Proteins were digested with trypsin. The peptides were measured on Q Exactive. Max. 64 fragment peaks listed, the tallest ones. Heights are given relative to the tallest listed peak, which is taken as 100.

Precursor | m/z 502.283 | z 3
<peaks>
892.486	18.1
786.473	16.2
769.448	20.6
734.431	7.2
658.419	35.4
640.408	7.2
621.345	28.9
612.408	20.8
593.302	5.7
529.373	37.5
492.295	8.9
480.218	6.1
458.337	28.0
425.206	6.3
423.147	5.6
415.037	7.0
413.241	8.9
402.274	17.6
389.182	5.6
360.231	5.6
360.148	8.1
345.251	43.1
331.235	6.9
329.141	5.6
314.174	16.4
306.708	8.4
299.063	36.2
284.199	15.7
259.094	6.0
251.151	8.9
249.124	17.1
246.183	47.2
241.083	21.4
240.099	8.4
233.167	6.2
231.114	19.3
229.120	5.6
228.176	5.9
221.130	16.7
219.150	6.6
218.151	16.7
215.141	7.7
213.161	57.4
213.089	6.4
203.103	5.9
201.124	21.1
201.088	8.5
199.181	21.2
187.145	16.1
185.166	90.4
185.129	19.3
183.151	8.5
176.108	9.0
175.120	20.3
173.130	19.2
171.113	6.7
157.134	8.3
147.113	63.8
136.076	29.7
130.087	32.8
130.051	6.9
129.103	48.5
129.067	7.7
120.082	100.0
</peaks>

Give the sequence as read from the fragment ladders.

The neutral mass calculated from the precursor m/z 502.283 and charge 3+ is 1503.827 Da.

y series, reading in from the C-terminus, initial value water plus a proton (19.018):
y1 147.113: +128.095 = K
y2 246.183: +99.070 = V
y3 345.251: +99.068 = V
y4 458.337: +113.086 = L/I
y5 529.373: +71.036 = A
y6 658.419: +129.046 = E
y7 786.473: +128.054 = Q
Step from the last y ion to MH+: 718.36 = an unassigned stretch

b-ion series, N-terminus onward, starting at 1.007 (a proton):
b2 213.161: +212.154 = a mass that would fit L/I + V
b3 360.231: +147.070 = F

The complement of y 786.473 lies 359.14 from b 360.231: an unassigned stretch

Result: [gap 212.154]F[gap 359.14]QEALVVK, incomplete where a mass is shown. L stands for leucine or isoleucine, which have the same mass.

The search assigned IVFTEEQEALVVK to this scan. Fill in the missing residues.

212.154 = IV (calculated 212.152)
359.14 = TEE (calculated 359.133)
The peptide's calculated mass is 1503.818 Da.

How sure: almost certain, 99%
Assigned peaks: 120.08 is immonium F, 129.10 is y1-H2O, 130.09 is y1-NH3, 147.11 is y1, 157.13 is internal AL-CO, 173.13 is y3^2+, 185.13 is internal AL, 185.17 is a2, 201.09 is internal EA, 213.16 is b2, 221.13 is internal FT-CO, 231.11 is internal FT-H2O, 241.08 is internal EE-H2O, 246.18 is y2, 249.12 is internal FT, 259.09 is internal EE, 284.20 is internal ALV, 314.17 is internal EAL, 345.25 is y3, 360.23 is b3, 413.24 is internal EALV, 458.34 is y4, 529.37 is y5, 640.41 is y6-H2O, 658.42 is y6, 769.45 is y7-NH3, 786.47 is y7